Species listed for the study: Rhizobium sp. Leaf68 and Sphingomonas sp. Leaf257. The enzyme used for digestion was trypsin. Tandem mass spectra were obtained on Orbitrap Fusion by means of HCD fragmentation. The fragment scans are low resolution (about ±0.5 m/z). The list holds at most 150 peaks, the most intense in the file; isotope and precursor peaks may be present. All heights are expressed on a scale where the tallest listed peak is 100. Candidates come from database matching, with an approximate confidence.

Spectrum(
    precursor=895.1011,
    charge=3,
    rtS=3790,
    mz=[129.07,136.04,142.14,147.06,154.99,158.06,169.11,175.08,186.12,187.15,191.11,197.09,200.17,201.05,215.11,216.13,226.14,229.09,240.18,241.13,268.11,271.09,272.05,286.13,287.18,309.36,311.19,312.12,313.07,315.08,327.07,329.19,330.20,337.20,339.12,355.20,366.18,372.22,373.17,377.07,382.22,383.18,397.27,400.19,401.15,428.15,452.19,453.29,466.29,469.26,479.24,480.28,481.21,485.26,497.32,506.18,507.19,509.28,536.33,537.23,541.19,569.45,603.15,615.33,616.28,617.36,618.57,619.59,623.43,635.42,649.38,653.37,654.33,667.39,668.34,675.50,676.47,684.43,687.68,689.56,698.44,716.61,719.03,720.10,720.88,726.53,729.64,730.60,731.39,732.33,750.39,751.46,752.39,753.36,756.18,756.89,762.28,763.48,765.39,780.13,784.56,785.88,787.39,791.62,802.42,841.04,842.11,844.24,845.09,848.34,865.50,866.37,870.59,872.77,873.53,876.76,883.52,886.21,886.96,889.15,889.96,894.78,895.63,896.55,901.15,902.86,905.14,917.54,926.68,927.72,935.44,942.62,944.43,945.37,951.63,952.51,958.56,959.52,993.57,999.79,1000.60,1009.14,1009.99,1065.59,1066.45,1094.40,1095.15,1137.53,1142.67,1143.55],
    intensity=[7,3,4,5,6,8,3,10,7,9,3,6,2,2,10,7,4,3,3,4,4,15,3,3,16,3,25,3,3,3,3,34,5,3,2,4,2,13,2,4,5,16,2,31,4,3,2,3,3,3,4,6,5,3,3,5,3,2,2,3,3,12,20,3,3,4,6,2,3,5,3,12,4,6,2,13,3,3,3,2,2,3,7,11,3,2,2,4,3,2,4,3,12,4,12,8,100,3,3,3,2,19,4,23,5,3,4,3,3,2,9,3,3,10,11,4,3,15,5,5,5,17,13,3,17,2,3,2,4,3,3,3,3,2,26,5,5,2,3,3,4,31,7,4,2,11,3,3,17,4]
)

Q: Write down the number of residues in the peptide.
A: Its length is 26 residues.

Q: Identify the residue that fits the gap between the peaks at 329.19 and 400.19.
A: Difference 71.00, in line with alanine (A) (residue mass 71.04).

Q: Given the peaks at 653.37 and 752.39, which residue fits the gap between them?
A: The match is valine (V): gap 99.02, residue mass 99.07.

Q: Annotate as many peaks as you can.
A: 175.08 y1, 506.18 y4, 653.37 y5, 752.39 y6, 865.50 y7, 993.57 y8, 1137.53 y10, 569.45 y10^2, 675.50 y12^2, 872.77 y16^2, 951.63 y18^2, 1009.14 y19^2, 1094.40 y21^2, 1142.67 y22^2, 762.28 y22^3, 785.88 y23^3, 215.11 b2, 329.19 b3, 400.19 b4, 667.39 b7, 883.52 b9, 158.06 y1-NH3, 791.62 y14-H2O^2, 311.19 b3-H2O, 383.18 b4-NH3, 187.15 a2, 372.22 a4, 901.15 y17^2 or b19-H2O^2, 136.04 imm Y, 401.15 b4 isotope, 654.33 y5 isotope, 668.34 b7 isotope, 753.36 y6 isotope, 866.37 y7 isotope

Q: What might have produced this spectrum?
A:
1) LTNAPGIDTGGSYSPDGSKIVFESDR (98%)

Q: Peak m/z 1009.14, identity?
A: m/z 1009.14: y19^2, the last 19 residues (DTGGSYSPDGSKIVFESDR), charge 2+.